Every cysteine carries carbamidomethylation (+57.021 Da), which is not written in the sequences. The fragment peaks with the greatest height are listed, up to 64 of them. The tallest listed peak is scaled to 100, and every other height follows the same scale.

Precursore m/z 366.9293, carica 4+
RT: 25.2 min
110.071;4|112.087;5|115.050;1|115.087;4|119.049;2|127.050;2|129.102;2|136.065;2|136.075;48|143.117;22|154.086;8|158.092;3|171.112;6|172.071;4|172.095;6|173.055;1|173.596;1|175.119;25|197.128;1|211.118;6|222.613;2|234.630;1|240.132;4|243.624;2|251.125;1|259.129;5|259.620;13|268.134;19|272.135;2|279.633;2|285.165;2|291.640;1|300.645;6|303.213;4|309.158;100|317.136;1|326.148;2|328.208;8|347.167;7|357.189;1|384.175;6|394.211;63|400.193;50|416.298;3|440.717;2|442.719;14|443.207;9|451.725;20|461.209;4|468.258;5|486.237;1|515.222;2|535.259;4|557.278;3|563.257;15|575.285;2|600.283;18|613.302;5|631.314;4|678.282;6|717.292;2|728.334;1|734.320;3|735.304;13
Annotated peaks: 112.09 -> imm. R-NH3, 115.05 -> internal-GG, 136.08 -> imm. Y, 143.12 -> internal-GI-CO, 158.09 -> y1-NH3, 171.11 -> internal-GI, 173.06 -> internal-GD, 175.12 -> y1, 211.12 -> b2-NH3, 243.62 -> y4-NH3^2, 272.14 -> y2-H2O, 285.17 -> b3, 300.65 -> y6-NH3^2, 309.16 -> y6^2, 347.17 -> y3, 357.19 -> y7-NH3^2, 394.21 -> y8^2, 400.19 -> b4, 442.72 -> y9-H2O^2, 443.21 -> y9-NH3^2, 451.73 -> y9^2, 486.24 -> y4-NH3, 535.26 -> a5, 563.26 -> b5, 600.28 -> y6-NH3, 678.28 -> b6, 717.29 -> b7-H2O, 735.30 -> b7
ID: GR(+14.02)GDYDGIGGRGDR [85%] or something else [15%]
Modified residues: methylation on R2 | Formula: C58H93N23O22 | Monoisotopic mass: 1463.6866 Da | Precursor error: +1.1 ppm | Matched intensity: 76% | Cleavages seen: 8 of 13 | Source protein: ATP-dependent RNA helicase DDX3X (Ddx3x, Q62167) | Precursor neutral mass: 1463.688 Da

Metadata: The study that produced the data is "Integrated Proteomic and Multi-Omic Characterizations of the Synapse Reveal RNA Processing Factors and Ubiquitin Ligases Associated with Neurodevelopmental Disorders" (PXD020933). Species listed for the study: Homo sapiens and Mus musculus. Sample conditions: material: cortex; genotype: wild type; treatment: immunoprecipitation with anti-DDX3X; time: adult; extract: immunoprecipitate. Proteins were digested with trypsin. How were the spectra acquired? On Q Exactive, using HCD.